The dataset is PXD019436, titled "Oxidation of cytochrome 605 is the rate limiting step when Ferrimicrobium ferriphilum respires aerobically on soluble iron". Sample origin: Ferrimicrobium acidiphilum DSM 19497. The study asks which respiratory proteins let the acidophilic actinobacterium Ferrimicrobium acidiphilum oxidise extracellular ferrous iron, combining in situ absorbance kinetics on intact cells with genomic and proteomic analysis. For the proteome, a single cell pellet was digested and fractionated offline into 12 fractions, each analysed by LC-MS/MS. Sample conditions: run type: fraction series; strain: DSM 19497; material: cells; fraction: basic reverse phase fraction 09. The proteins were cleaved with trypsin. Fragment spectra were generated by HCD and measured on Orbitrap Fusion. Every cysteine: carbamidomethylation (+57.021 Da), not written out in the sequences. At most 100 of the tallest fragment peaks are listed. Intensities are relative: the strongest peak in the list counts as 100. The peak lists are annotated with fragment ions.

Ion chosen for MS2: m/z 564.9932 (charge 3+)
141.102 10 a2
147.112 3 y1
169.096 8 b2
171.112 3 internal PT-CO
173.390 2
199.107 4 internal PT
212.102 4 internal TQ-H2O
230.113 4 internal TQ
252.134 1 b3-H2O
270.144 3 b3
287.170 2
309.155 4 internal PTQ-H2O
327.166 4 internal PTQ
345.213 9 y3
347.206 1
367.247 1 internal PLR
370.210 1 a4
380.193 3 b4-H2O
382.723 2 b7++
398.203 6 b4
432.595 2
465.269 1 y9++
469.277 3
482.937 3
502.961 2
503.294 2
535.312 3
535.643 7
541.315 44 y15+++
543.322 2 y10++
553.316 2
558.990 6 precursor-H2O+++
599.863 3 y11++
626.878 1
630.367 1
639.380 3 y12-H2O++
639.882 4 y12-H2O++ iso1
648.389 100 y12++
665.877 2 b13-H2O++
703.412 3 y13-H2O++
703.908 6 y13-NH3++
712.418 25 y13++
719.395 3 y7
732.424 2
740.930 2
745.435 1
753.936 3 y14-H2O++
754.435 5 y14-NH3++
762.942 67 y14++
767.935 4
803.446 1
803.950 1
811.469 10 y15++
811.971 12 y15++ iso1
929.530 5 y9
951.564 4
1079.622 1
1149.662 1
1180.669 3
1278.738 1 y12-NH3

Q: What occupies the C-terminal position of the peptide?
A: Lysine, written K.

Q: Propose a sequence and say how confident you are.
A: APTQPLRPIATTTPTK (confidence 0.99)